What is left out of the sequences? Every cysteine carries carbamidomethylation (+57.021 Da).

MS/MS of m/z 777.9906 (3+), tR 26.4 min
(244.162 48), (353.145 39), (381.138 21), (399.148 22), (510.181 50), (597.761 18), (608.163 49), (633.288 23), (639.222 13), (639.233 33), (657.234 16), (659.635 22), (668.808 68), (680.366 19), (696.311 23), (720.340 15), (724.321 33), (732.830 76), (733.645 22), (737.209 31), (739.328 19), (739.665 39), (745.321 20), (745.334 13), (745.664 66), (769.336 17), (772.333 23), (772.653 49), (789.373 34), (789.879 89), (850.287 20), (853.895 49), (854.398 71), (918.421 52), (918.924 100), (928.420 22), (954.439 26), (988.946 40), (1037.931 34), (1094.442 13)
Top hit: EES(+79.97)AEELQAAEHPDEVEDPK
Match probability: 90%
Elemental formula: C93H143N24O44P | Calculated monoisotopic mass: 2330.9428 Da | Precursor mass error: +3.1 ppm | Backbone bonds with an ion: 9 of 19 | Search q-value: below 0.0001 | From protein: Small acidic protein (SMAP, O00193) | Taxon: Homo sapiens | Measured neutral mass: 2330.950 Da | Residues whose order the peaks leave open: E1-A4, E11-H12, P13-D18, P19-K20
Interpreted peaks:
* 244.16 = y2
* 928.42 = y8
* 597.76 = y10++
* 633.29 = y11++
* 668.81 = y12++
* 732.83 = y13++
* 789.37 = y14++
* 853.90 = y15++
* 918.42 = y16++
* 724.32 = y13-NH3++
* 399.15 = b4-H3PO4
* 608.16 = b5-H2O
* 657.23 = b6-H3PO4
* 737.21 = b6-H2O
* 850.29 = b7-H2O
* 745.33 = prec-H3PO4+++
* 854.40 = y15++ isotope
* 918.92 = y16++ isotope

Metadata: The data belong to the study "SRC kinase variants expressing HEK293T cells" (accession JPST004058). The biological material was derived from Homo sapiens. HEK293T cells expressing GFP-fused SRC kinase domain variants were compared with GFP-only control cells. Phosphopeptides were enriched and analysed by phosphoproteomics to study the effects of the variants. Sample details: strain: HEK293T; material: cell lysate; extract: TiO2 phosphopeptide enrichment. The protease here was trypsin.